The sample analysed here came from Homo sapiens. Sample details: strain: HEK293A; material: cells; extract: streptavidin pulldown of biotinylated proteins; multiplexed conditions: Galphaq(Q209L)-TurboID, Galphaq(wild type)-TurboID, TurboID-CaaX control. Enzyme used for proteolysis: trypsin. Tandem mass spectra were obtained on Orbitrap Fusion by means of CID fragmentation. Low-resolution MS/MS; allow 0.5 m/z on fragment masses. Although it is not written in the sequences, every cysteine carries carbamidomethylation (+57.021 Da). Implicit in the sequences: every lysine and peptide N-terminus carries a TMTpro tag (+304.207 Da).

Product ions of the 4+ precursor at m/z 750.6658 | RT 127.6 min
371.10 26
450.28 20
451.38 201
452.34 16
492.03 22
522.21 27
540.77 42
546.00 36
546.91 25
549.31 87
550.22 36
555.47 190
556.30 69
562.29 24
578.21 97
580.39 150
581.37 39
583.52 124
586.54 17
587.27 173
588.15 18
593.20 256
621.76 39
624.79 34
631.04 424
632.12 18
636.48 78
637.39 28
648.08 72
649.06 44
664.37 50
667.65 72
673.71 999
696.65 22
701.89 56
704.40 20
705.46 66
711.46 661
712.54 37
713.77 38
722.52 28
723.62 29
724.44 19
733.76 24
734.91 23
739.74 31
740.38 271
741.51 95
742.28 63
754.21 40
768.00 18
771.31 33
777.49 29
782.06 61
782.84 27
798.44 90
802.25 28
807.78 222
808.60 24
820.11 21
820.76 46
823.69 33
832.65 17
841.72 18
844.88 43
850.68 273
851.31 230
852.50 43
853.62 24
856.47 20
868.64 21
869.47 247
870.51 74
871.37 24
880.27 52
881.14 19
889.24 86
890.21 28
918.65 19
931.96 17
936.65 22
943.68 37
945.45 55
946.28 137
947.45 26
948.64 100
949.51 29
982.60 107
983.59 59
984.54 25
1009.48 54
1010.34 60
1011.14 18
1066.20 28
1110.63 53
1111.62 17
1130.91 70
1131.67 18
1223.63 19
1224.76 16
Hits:
- LKEADEMHTLLQLECEK [confident]
Precursor mass error: +1.7 ppm
Explained intensity: 59%
Cleavages seen: 11 of 16
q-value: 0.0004
Source protein: Kinectin (KTN1, Q86UP2)
Location: 1122-1138
Neutral mass: 2998.634 Da
Order taken from the database: L1-K2, E3-D5, E6-H8
Peak annotations: 673.71: b12+++ | 711.46: b13+++ | 631.04: b11+++ | 850.68: b2 | 740.38: y3 | 593.20: b10+++ | 869.47: y4 | 807.78: b15+++ | 451.38: y1 | 555.47: b9+++ | 580.39: y2 | 583.52: b5++ | 982.60: y5 | 741.51: y3 isotope | 889.24: b10++ | 870.51: y4 isotope | 782.06: b8++ | 983.59: y5 isotope | 1110.63: y6 | 581.37: y2 isotope | 1066.20: b13++ | 1111.62: y6 isotope | 452.34: y1 isotope